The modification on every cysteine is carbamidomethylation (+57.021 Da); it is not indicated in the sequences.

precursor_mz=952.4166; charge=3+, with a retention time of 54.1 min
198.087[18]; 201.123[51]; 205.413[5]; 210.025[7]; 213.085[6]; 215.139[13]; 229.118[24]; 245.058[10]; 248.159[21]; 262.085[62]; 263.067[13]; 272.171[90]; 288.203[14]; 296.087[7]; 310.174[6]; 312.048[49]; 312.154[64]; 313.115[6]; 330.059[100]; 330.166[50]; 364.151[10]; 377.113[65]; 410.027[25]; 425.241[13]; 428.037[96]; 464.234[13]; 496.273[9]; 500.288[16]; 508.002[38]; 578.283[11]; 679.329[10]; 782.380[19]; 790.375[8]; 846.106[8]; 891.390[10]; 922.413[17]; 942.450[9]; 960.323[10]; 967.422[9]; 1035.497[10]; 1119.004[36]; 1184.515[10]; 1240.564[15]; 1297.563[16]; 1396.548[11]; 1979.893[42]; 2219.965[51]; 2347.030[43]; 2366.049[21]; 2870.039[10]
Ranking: {"NM(ox)DLEQECEQLREELNETNSETK": 0.99}
PTMs: oxidation on M2
Molecular formula: C112H183N33O50S2
Monoisotopic mass: 2854.2233 Da
Mass error: +1.6 ppm
Backbone bonds with an ion: 11 of 22
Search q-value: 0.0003
Matched peaks: y2 at 248.159; y4 at 464.234; y5 at 578.283; y6 at 679.329; y8 at 922.413; y9 at 1035.497; y16 at 1979.893; y18++ at 1119.004; y19 at 2366.049; y21++ at 1297.563; b2 at 262.085; b3 at 377.113; b15++ at 967.422; y18-NH3 at 2219.965; b2-CH4SO at 198.087; b2-NH3 at 245.058; b3-CH4SO at 313.115

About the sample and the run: Protease for the digest: trypsin.